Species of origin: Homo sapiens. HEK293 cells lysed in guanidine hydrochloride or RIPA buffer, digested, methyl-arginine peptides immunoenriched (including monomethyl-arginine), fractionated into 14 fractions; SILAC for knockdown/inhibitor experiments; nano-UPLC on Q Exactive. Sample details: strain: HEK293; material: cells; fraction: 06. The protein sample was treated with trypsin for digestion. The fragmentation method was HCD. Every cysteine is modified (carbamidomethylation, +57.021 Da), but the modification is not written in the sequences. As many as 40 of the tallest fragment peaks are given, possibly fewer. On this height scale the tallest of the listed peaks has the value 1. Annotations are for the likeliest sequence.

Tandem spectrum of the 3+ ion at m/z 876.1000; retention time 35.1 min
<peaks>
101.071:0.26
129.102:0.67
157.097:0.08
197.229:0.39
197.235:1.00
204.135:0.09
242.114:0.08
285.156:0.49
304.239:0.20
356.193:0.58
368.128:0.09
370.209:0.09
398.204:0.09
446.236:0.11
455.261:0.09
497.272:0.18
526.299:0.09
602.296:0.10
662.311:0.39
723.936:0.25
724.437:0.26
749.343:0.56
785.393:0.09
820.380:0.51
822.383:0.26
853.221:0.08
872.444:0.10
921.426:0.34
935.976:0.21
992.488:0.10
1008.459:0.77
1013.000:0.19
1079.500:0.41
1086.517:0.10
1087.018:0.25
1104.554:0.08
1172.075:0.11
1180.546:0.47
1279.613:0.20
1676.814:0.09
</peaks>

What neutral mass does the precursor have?
By the relation M = (m/z − 1.00728) × 3, M is 2625.278 Da.

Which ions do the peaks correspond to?
mz,ion
204.135,y2+
446.236,y5+
662.311,y7+
749.343,y8+
820.380,y9+
921.426,y10+
1008.459,y11+
1079.500,y12+
1180.546,y13+
1279.613,y14+
1676.814,y19+
1013.000,y22++
1086.517,y23++
157.097,b2+
285.156,b3+
356.193,b4+
455.261,b5+
602.296,b6+
822.383,b8+
1104.554,b11+
129.102,a2+
242.114,internal PGS
368.128,internal M(ox)GY
370.209,internal KPGS
398.204,internal PGSGV
497.272,internal PGSGVV
101.071,Imm-Q
1087.018,y23++ iso1

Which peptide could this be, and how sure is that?
1. GVQAVM(ox)GYKPGSGVVTASTASSENGAGK, probability 0.99

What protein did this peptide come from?
Large subunit GTPase 1 homolog (LSG1, Q9H089), residues 608 to 635.